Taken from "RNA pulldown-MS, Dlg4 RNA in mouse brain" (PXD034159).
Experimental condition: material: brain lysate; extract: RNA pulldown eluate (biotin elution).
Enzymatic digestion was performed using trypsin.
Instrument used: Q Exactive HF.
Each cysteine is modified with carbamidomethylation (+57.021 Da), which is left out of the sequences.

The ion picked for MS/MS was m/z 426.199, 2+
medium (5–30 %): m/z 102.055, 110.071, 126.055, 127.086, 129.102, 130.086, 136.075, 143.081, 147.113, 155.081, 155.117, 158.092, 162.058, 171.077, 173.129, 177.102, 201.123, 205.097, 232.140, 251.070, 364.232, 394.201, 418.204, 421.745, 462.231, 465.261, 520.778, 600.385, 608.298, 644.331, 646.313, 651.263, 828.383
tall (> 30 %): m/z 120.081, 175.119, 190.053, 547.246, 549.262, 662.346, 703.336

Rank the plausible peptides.
[Acetyl]-M[Oxidation]LSTEGR (99%)

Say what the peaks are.
- 102.055: imm(E)
- 158.092: y1-NH3+
- 162.058: a1+
- 175.119: y1+
- 190.053: b1+
- 232.140: y2+
- 394.201: precursor-CH4SO++
- 462.231: y4+
- 549.262: y5+
- 644.331: y6-H2O+
- 662.346: y6+

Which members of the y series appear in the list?
y1, y2, y4, y5 and y6.

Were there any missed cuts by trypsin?
None were missed.

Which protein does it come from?
Heterogeneous nuclear ribonucleoprotein H2 (Hnrnph2, P70333), residues 2 to 8.

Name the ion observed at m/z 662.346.
m/z: 662.346 | Ion: y6+ | Description: the last 6 residues (LSTEGR), charge 1+